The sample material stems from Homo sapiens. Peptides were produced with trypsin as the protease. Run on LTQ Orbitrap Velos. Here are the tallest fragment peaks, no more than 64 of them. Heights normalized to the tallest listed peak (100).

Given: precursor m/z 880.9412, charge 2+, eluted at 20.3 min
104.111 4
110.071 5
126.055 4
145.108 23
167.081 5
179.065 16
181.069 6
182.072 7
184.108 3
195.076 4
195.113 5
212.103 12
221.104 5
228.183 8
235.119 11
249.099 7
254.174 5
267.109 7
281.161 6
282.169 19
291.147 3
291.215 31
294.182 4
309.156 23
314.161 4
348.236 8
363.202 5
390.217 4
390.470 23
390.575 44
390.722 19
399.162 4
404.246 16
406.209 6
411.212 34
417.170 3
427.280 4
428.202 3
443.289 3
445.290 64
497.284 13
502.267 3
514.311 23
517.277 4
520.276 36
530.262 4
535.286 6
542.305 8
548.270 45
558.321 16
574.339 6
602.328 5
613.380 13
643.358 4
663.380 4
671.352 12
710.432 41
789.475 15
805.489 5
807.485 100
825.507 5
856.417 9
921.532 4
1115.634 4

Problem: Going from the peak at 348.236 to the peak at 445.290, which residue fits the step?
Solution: Here the gap is 97.054, a match for proline (P) with its residue mass of 97.053.

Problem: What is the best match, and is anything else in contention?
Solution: (itraq4)-HEHPPNPPVS(ph)PGK(itraq4), 0.99

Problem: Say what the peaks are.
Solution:
807.485: y7-H3PO4
445.290: y3
548.270: b3
710.432: y6-H3PO4
520.276: a3
411.212: b2
291.215: y1
145.108: intact tag
309.156: int PPN
514.311: y4-H3PO4
282.169: b1
558.321: y10-H3PO4 2+
404.246: y7-H3PO4 2+
613.380: y5-H3PO4
212.103: int PN
235.119: int HP
856.417: b6
348.236: y2
267.109: int EH
249.099: int EH-H2O
406.209: int PPNP
110.071: immonium H
602.328: int PPNPPV
195.113: int PP
254.174: a1
530.262: b3-H2O
921.532: y8-H3PO4
294.182: int PPV
427.280: y3-H2O
1115.634: y10-H3PO4
184.108: int PN-CO

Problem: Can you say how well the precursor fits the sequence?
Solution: The error is +1.6 ppm relative to the theoretical m/z of 880.9398.